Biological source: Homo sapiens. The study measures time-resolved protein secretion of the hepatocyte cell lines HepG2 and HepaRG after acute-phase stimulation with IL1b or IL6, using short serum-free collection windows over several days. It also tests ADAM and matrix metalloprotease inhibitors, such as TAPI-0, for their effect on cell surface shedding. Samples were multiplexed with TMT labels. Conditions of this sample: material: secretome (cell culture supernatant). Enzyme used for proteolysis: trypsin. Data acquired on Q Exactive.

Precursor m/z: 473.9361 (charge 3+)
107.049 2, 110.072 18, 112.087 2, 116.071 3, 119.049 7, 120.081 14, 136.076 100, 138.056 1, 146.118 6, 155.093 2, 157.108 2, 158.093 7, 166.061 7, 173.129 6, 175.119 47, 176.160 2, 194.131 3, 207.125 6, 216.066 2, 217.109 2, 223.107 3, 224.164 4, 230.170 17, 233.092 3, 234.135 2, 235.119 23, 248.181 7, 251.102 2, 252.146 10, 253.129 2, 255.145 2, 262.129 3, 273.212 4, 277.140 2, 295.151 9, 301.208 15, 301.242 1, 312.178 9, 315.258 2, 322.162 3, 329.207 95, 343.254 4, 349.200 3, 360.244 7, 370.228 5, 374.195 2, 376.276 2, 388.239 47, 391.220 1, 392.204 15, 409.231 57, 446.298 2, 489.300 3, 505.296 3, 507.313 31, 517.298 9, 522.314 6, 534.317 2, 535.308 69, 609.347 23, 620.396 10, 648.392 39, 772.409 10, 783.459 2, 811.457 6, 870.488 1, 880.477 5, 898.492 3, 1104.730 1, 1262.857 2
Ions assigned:
- 175.119: y(1)+
- 312.178: y(2)+
- 409.231: y(3)+
- 522.314: y(4)+
- 609.347: y(5)+
- 772.409: y(6)+
- 301.208: b(1)+
- 388.239: b(2)+
- 535.308: b(3)+
- 648.392: b(4)+
- 811.457: b(5)+
- 898.492: b(6)+
- 157.108: y(1)-H2O+
- 158.093: y(1)-NH3+
- 295.151: y(2)-NH3+
- 391.220: y(3)-H2O+
- 392.204: y(3)-NH3+
- 370.228: b(2)-H2O+
- 517.298: b(3)-H2O+
- 880.477: b(6)-H2O+
- 273.212: a(1)+
- 360.244: a(2)+
- 507.313: a(3)+
- 620.396: a(4)+
- 783.459: a(5)+
- 870.488: a(6)+
- 207.125: int. PH-CO
- 223.107: int. YS-CO
- 233.092: int. YS-H2O
- 235.119: int. PH
- 251.102: int. YS
- 110.072: imm(H)
- 112.087: imm(R-NH3)
- 120.081: imm(F)
- 136.076: imm(Y)
- 230.170: intact tag
Candidates, best first: {"[TMT6plex]-ASFLYSLPHR": "high"}
Mods: a TMT 6/10/11-plex tag on the N-terminus
Error: -0.6 ppm
Share of listed intensity explained: 76%
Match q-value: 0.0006
Protein's organism: Homo sapiens
Observed mass: 1418.786 Da
Order not fixed by the main ion series: none